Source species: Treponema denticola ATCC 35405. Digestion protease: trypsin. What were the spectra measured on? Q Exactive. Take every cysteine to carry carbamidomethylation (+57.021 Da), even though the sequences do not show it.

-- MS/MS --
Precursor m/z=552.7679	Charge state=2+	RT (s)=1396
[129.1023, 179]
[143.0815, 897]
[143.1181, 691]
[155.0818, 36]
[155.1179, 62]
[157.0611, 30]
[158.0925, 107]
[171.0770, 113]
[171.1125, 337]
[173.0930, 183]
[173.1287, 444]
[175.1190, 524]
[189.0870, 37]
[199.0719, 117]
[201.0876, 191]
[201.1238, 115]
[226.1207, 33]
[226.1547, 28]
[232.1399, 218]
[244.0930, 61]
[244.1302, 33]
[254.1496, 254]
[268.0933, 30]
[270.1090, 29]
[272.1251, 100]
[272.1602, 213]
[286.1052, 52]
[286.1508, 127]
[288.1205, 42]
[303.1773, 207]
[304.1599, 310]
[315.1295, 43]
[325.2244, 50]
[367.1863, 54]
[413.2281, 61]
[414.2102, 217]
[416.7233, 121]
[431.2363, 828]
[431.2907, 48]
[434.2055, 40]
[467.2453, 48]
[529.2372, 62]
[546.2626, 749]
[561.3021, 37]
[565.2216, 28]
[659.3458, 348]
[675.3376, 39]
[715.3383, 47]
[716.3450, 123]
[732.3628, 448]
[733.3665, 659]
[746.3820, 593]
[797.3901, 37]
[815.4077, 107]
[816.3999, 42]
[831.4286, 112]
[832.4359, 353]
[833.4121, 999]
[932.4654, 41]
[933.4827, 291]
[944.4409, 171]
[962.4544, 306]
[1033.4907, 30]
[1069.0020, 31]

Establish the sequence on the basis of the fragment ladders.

The precursor sits at m/z 552.7679 with charge 2+, so the neutral mass is 1103.521 Da.

Reading the y ions from the C-terminus, with water plus a proton (19.018) as the start:
y1 175.1190: +156.1012 = R
y2 232.1399: +57.0209 = G
y3 303.1773: +71.0374 = A
y4 431.2363: +128.0590 = Q
y5 546.2626: +115.0263 = D
y6 659.3458: +113.0832 = L/I
y7 746.3820: +87.0362 = S
y8 833.4121: +87.0301 = S
y9 962.4544: +129.0423 = E
y10 1033.4907: +71.0363 = A
The last y ion falls 71.04 short of MH+, which corresponds to A

b series, N-terminal end first, starting from the mass of a proton (1.007):
b2 143.0815: +142.0742 = tentatively A + A
b3 272.1251: +129.0436 = E

AAESSIDQAGR, calculated mass 1103.521 Da, is the peptide that was matched. The masses do not tell L from I, so that choice is not read from the ladders.

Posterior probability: 0.99
Annotation:
  175.1190 y1
  232.1399 y2
  303.1773 y3
  431.2363 y4
  546.2626 y5
  659.3458 y6
  746.3820 y7
  833.4121 y8
  962.4544 y9
  1033.4907 y10
  143.0815 b2
  272.1251 b3
  158.0925 y1-NH3
  286.1508 y3-NH3
  413.2281 y4-H2O
  414.2102 y4-NH3
  529.2372 y5-NH3
  815.4077 y8-H2O
  944.4409 y9-H2O
  244.1302 a3
  173.0930 int. AE-CO
  173.1287 int. SI-CO
  201.0876 int. AE
  201.1238 int. SI
  244.0930 int. DQ
  270.1090 int. AES-H2O
  288.1205 int. AES
  315.1295 int. DQA
Probably co-isolated: GLTVGNKEER (2+), giving b2 171.1125, b3 272.1602, y2 304.1599, y4 561.3021, y5 675.3376, y6 732.3628, y7 831.4286